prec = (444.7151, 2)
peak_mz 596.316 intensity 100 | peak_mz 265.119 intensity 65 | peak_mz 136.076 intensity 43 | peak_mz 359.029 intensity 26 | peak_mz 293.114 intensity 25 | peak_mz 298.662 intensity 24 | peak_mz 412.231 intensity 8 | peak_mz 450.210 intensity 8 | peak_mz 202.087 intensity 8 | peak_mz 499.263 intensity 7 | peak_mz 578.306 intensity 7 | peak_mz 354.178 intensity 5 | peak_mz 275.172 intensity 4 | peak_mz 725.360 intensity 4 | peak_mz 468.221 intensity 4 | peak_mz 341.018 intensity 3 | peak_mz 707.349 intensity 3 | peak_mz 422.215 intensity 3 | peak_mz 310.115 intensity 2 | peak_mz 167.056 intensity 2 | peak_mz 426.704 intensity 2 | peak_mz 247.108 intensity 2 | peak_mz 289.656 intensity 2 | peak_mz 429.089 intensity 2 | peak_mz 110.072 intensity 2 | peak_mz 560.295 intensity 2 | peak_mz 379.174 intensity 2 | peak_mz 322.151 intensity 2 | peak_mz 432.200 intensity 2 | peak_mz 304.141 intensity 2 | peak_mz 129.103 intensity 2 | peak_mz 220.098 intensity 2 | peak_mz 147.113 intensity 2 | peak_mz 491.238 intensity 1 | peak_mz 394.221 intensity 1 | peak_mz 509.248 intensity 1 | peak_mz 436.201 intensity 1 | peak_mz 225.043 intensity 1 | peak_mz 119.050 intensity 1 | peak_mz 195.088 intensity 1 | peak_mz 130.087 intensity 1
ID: YEPSHGAK
Posterior probability: 99%
Calculated monoisotopic mass: 887.4137 Da
Share of listed intensity explained: 83%
Species: Homo sapiens
Explained peaks: y1 at 147.113 | y3 at 275.172 | y4 at 412.231 | y5 at 499.263 | y6 at 596.316 | y6++ at 298.662 | y7 at 725.360 | b2 at 293.114 | y1-H2O at 129.103 | y1-NH3 at 130.087 | y4-H2O at 394.221 | y6-H2O at 578.306 | y6-H2O++ at 289.656 | y7-H2O at 707.349 | y7-H2O++ at 354.178 | a2 at 265.119 | precursor-NH3++ at 436.201 | internal-HG at 195.088 | internal-PSH-H2O at 304.141 | internal-PSH at 322.151 | internal-PSHG at 379.174 | internal-PSHGA at 450.210 | imm. H at 110.072 | imm. Y at 136.076

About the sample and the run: The sample derives from Homo sapiens. Peptide fragmentation: HCD.